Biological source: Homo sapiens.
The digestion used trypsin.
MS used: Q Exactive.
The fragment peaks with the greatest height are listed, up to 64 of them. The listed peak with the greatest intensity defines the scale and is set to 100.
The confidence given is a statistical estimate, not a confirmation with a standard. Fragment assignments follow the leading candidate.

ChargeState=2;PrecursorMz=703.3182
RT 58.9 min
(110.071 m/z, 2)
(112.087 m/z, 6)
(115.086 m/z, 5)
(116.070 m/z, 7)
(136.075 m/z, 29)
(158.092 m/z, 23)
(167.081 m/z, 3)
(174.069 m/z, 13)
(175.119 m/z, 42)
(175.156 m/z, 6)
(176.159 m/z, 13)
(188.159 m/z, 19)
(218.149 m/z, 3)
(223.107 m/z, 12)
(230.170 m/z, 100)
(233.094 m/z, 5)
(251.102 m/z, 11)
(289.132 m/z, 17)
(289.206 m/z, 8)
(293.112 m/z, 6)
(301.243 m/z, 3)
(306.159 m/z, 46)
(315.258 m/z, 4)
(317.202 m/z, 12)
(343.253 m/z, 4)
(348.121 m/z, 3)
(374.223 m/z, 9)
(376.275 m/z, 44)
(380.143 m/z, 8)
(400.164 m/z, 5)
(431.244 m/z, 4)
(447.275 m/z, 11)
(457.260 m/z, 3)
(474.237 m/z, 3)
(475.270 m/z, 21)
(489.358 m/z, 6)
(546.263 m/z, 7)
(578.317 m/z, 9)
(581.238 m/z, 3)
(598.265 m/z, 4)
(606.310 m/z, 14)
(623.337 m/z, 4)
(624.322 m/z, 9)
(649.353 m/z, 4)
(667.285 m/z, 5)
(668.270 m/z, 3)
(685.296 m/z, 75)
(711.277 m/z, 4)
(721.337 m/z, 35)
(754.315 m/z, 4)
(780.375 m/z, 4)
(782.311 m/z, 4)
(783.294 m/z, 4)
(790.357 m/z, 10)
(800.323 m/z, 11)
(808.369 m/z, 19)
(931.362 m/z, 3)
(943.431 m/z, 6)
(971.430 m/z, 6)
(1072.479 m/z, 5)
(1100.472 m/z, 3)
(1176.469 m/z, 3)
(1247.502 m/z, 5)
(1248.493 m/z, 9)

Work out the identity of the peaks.
112.087 imm. R-NH3
136.075 imm. Y
158.092 y1-NH3
175.119 y1
223.107 int(SY-CO)
230.170 tag ion
233.094 int(TM)
251.102 int(SY)
289.132 y2-NH3
289.206 a1
293.112 int(YE)
306.159 y2
317.202 b1
348.121 int(TMN(deam))
374.223 b2
380.143 int(SYE)
447.275 a3
457.260 b3-H2O
475.270 b3
578.317 a4
581.238 y4-NH3
598.265 y4
606.310 b4
667.285 y5-H2O
668.270 y5-NH3
685.296 y5
721.337 b5
780.375 a6
782.311 y6-H2O
783.294 y6-NH3
790.357 b6-H2O
800.323 y6
808.369 b6
931.362 y7
943.431 a7
971.430 b7
1072.479 a8
1100.472 b8

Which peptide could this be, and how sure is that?
(tmt)-SGTMN(deam)SYEMR
Estimated probability: 99%